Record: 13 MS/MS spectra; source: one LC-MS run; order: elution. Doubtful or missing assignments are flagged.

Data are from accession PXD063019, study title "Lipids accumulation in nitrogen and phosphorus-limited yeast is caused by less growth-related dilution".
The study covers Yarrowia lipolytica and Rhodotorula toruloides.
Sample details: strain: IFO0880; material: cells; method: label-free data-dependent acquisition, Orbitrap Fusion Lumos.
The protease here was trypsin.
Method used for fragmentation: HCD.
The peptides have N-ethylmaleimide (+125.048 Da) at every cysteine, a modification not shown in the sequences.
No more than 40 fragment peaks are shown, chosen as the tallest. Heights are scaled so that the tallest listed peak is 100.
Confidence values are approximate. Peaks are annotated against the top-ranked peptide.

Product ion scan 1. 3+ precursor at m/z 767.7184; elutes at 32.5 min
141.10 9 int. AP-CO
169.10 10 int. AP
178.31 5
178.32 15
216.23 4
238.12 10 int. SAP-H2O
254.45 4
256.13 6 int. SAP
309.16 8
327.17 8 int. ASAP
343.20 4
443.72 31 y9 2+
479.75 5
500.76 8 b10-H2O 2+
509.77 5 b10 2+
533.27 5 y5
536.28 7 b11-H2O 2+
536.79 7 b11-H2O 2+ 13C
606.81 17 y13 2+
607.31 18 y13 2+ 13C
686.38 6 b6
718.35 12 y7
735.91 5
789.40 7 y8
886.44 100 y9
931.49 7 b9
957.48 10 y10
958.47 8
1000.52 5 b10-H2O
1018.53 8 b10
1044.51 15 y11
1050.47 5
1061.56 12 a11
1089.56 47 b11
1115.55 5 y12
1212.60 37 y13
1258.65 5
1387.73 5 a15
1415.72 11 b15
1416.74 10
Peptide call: LRSTLDSSASAPASAPAGQTAEGR
Estimated confidence: 90%
Precursor mass error: -1.0 ppm
Neutral mass: 2300.133 Da

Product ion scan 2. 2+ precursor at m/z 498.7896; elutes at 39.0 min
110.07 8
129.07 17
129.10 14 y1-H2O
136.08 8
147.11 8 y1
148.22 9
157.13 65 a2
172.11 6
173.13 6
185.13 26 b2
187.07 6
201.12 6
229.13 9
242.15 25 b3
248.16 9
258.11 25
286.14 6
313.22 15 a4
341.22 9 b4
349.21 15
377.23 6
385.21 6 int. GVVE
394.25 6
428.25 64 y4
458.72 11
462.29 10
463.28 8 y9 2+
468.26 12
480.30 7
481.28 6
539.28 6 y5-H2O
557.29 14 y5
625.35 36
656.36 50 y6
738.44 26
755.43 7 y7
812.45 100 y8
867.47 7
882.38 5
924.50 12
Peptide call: ALGVVEPPSK
Estimated confidence: 99%
Precursor mass error: -0.5 ppm
Neutral mass: 995.565 Da
Likely co-fragmented peptide: AGEIYLTTK, charge 2, m/z 498.27; its peaks: 129.07 b2; 248.16 y2; 258.11 b3; 349.21 y3; 462.29 y4; 625.35 y5; 738.44 y6; 924.50 y8

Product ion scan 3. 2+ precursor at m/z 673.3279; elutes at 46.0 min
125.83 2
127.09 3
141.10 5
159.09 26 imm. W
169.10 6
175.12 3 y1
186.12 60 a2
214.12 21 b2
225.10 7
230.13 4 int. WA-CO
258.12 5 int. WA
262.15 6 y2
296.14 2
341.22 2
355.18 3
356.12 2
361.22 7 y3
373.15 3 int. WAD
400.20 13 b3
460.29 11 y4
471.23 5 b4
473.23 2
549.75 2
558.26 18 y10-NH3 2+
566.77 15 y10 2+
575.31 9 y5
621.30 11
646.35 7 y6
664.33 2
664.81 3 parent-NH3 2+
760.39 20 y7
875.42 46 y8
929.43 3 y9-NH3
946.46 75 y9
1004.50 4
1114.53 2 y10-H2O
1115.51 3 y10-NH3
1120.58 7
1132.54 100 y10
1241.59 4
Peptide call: NVWADNADVVSR
Estimated confidence: 99%
Precursor mass error: -0.7 ppm
Neutral mass: 1344.641 Da

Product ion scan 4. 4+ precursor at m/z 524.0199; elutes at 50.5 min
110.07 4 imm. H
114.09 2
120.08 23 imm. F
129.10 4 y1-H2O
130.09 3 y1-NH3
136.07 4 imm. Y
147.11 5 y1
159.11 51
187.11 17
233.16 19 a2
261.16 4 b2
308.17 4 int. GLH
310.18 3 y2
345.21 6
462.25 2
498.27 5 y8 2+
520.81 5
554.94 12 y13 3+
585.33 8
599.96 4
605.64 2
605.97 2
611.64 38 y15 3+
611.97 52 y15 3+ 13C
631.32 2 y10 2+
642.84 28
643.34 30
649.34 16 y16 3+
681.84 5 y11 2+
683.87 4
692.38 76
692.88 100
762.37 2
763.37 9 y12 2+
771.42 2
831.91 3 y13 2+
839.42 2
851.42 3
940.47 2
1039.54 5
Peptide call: FLGLHYTHETRPFPSYK
Estimated confidence: 99%
Precursor mass error: -1.2 ppm
Neutral mass: 2092.050 Da

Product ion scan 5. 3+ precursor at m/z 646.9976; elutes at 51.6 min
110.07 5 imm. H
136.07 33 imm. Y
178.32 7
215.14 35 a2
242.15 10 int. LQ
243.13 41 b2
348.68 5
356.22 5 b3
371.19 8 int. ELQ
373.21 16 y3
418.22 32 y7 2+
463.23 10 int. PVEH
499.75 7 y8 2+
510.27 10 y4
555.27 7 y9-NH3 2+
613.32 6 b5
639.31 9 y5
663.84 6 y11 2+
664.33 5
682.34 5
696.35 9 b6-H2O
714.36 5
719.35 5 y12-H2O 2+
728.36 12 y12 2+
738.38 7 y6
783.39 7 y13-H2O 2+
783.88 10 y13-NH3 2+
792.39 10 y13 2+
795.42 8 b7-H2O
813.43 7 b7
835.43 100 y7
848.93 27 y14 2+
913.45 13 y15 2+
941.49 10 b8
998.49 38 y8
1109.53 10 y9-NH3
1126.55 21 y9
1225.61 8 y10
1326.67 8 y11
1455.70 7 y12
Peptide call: IELQETVQYPVEHPEK
Estimated confidence: 99%
Precursor mass error: -1.3 ppm
Neutral mass: 1937.971 Da

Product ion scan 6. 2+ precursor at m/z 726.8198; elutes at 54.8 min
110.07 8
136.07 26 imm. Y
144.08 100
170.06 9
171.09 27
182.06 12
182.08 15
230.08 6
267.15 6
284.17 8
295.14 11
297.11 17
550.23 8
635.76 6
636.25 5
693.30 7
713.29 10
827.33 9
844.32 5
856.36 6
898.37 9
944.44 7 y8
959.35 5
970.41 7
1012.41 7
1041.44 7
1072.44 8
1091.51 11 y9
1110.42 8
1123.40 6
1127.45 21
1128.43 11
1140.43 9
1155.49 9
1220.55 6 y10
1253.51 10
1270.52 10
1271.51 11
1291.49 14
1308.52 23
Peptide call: MTEFGEVYYEGK
Estimated confidence: 90%
Precursor mass error: -2.0 ppm
Neutral mass: 1451.625 Da

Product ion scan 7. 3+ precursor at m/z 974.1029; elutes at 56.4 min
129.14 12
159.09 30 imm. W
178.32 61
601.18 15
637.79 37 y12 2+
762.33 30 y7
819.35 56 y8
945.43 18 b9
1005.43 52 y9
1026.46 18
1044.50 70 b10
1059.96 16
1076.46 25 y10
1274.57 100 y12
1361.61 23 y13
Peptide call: ERETVGSEGVWGGGSASPTAWGGENEGEK
Estimated confidence: 90%
Precursor mass error: -1.3 ppm
Neutral mass: 2919.287 Da

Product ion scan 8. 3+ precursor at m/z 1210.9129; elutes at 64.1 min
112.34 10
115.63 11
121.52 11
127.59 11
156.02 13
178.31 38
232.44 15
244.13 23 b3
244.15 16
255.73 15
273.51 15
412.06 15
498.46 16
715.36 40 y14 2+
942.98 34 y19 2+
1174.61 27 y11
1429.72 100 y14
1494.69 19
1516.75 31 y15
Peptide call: TAAIADSPSSSPGDSEATTPSLASPSAGETLDAQTIAR
Estimated confidence: 60%
Neutral mass: 3629.717 Da

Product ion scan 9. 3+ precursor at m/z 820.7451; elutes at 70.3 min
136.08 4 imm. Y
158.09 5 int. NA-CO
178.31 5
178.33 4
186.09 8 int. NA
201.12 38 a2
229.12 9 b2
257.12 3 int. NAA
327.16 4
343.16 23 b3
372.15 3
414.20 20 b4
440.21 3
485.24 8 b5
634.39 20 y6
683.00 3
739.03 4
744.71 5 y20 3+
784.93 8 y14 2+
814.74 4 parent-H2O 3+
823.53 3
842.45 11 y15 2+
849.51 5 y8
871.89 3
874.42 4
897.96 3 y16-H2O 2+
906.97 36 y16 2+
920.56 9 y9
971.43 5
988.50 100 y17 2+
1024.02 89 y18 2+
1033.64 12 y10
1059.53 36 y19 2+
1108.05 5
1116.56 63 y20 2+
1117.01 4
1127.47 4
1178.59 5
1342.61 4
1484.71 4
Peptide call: DINAAYEDACHVLASKPPPPVK
Estimated confidence: 99%
Precursor mass error: -0.8 ppm
Neutral mass: 2459.213 Da

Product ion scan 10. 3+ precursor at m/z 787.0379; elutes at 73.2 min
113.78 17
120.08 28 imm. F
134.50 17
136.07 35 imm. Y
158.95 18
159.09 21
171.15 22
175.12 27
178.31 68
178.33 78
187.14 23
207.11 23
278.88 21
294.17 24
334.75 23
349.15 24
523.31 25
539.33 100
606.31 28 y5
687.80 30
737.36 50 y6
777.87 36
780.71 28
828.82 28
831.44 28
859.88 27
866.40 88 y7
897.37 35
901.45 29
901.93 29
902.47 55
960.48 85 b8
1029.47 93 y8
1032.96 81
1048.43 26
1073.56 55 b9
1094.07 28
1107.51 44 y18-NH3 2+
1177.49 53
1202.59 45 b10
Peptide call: KPEEFITDLEQYEMEQTTK
Estimated confidence: 90%
Precursor mass error: -0.8 ppm
Neutral mass: 2358.092 Da

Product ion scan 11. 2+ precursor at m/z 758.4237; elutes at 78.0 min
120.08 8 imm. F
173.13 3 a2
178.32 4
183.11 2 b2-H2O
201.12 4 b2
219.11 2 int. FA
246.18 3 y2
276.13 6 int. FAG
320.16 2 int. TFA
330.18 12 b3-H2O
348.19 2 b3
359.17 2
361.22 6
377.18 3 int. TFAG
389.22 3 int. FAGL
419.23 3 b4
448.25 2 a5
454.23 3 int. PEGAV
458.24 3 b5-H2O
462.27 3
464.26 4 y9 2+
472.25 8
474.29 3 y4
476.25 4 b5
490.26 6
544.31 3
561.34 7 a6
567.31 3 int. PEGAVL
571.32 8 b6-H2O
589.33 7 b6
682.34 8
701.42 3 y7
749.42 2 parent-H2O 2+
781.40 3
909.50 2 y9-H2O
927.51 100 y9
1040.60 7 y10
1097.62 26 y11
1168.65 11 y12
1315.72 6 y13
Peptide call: VTFAGLPEGAVLDVK
Estimated confidence: 99%
Precursor mass error: -1.1 ppm
Neutral mass: 1514.833 Da

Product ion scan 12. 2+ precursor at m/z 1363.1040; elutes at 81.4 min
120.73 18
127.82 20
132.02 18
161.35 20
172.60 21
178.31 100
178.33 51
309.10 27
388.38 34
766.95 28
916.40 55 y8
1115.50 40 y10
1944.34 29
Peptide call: GM(ox)IGTYQGIWEDGSVAQGGYADFMR
Estimated confidence: 60%
Neutral mass: 2724.193 Da

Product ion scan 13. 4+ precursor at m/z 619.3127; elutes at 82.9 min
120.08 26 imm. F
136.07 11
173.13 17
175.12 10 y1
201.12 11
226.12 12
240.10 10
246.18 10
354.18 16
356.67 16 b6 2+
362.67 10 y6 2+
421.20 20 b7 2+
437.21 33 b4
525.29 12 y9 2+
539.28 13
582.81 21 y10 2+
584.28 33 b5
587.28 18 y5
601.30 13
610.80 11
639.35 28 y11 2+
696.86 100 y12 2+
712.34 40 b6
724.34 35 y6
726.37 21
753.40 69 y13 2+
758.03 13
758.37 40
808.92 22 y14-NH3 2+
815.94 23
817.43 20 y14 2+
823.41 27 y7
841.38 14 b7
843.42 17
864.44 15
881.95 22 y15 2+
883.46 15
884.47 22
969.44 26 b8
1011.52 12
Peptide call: HAVEFQEQIDLDLLVHGEPER
Estimated confidence: 99%
Precursor mass error: -0.8 ppm
Neutral mass: 2473.222 Da